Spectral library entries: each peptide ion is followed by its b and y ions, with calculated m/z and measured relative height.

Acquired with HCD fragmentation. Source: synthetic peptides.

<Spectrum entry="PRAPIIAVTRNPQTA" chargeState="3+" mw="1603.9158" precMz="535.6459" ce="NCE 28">
<mz_values>191.10 268.17 324.71 360.23 409.77 416.21 460.29 535.34 538.34 595.36 643.89 648.42 686.36 707.92 719.46 758.44 787.41 886.47 957.51</mz_values>
<intensity_values>30 5 12 30 8 6 4 100 18 49 2 19 6 93 30 8 26 11 7</intensity_values>
<label>"y_2" "b_5++" "b_6++" "b_7++" "b_8++" "y_4" "b_9++" "b_5" "b_10++" "b_11++" "b_12++" "b_6" "y_6" "b_13++" "b_7" "b_14++" "y_7" "y_8" "y_9"</label>
</Spectrum>

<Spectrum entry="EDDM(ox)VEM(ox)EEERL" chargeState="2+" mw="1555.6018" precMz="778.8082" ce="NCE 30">
<mz_values>132.10 245.08 288.20 360.10 417.25 476.21 507.14 546.29 599.26 606.21 656.77 675.33 822.37 951.41 1050.48 1197.51</mz_values>
<intensity_values>3 5 19 17 23 2 19 23 8 7 4 32 55 100 38 4</intensity_values>
<label>"y_1" "b_2" "y_2" "b_3" "y_3" "y_7++" "b_4" "y_4" "y_9++" "b_5" "y_10++" "y_5" "y_6" "y_7" "y_8" "y_9"</label>
</Spectrum>

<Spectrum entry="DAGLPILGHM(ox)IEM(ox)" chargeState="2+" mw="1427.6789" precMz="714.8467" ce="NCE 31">
<mz_values>166.05 187.07 244.09 295.10 357.18 408.18 454.23 536.76 555.22 567.31 692.27 749.30 862.38 975.46 1021.51 1072.52 1134.60 1263.64</mz_values>
<intensity_values>15 19 100 6 13 1 7 28 2 2 3 11 12 3 3 46 2 2</intensity_values>
<label>"y_1" "b_2" "b_3" "y_2" "b_4" "y_3" "b_5" "y_9++" "y_4" "b_6" "y_5" "y_6" "y_7" "y_8" "b_10" "y_9" "b_11" "b_12"</label>
</Spectrum>

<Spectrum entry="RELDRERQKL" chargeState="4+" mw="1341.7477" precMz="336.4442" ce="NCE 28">
<mz_values>132.10 260.20 272.68 277.17 286.15 319.17 335.69 337.20 361.86 396.22 400.21 404.56 415.25 472.77 478.26 514.26 529.31 542.29 593.83 673.40</mz_values>
<intensity_values>16 1 1 9 51 17 9 6 70 6 7 100 2 13 16 35 5 16 7 1</intensity_values>
<label>"y_1" "y_2" "y_4++" "y_6+++" "b_2" "b_7+++" "b_5++" "y_5++" "b_8+++" "y_9+++" "b_6++" "b_9+++" "y_6++" "y_7++" "b_7++" "b_4" "y_8++" "b_8++" "y_9++" "y_5"</label>
</Spectrum>

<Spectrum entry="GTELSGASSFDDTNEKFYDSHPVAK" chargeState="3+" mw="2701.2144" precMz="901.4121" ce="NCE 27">
<mz_values>147.11 159.08 218.15 288.12 401.20 414.27 488.24 545.26 616.29 638.36 703.33 753.39 768.38 790.36 825.89 883.41 916.45 937.43 956.94 1000.46 1043.97 1063.52 1079.49 1108.00 1151.52 1191.62 1208.06 1272.58 1535.75</mz_values>
<intensity_values>2 11 1 28 12 18 9 3 4 11 1 4 5 1 3 13 5 1 12 22 46 6 17 66 100 3 22 2 2</intensity_values>
<label>"y_1" "b_2" "y_2" "b_3" "b_4" "y_4" "b_5" "b_6" "b_7" "y_6" "b_8" "y_7" "y_13++" "b_9" "y_14++" "y_15++" "y_8" "b_10" "y_16++" "y_17++" "y_18++" "y_9" "y_19++" "y_20++" "y_21++" "y_10" "y_22++" "y_23++" "y_13"</label>
</Spectrum>

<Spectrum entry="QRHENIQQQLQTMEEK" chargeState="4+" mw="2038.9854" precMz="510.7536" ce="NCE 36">
<mz_values>147.11 276.16 285.17 333.16 345.51 388.20 389.70 405.20 422.23 453.73 517.76 536.24 551.27 581.79 637.29 665.31 688.35 765.34 778.40 878.43 906.45 1034.51</mz_values>
<intensity_values>33 20 4 60 4 5 70 23 13 100 74 24 15 27 62 37 6 36 41 17 26 10</intensity_values>
<label>"y_1" "y_2" "b_2" "b_5++" "b_8+++" "b_9+++" "b_6++" "y_3" "b_3" "b_7++" "b_8++" "y_4" "b_4" "b_9++" "y_5" "b_5" "y_11++" "y_6" "b_6" "y_7" "b_7" "b_8"</label>
</Spectrum>

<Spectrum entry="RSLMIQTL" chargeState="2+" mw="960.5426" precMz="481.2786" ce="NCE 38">
<mz_values>132.10 233.15 244.14 244.64 357.22 488.26 601.35 729.41 830.46</mz_values>
<intensity_values>30 29 3 1 20 100 62 39 3</intensity_values>
<label>"y_1" "y_2" "b_2" "b_4++" "b_3" "b_4" "b_5" "b_6" "b_7"</label>
</Spectrum>

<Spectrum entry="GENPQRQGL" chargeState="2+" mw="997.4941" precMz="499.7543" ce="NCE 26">
<mz_values>132.10 187.07 189.12 301.11 317.18 349.70 405.70 406.72 434.21 473.28 526.23 601.34 682.33 698.39 810.39 812.44 867.41</mz_values>
<intensity_values>3 30 8 21 5 57 3 46 7 15 1 8 9 100 7 22 3</intensity_values>
<label>"y_1" "b_2" "y_2" "b_3" "y_3" "y_6++" "b_7++" "y_7++" "b_8++" "y_4" "b_5" "y_5" "b_6" "y_6" "b_7" "y_7" "b_8"</label>
</Spectrum>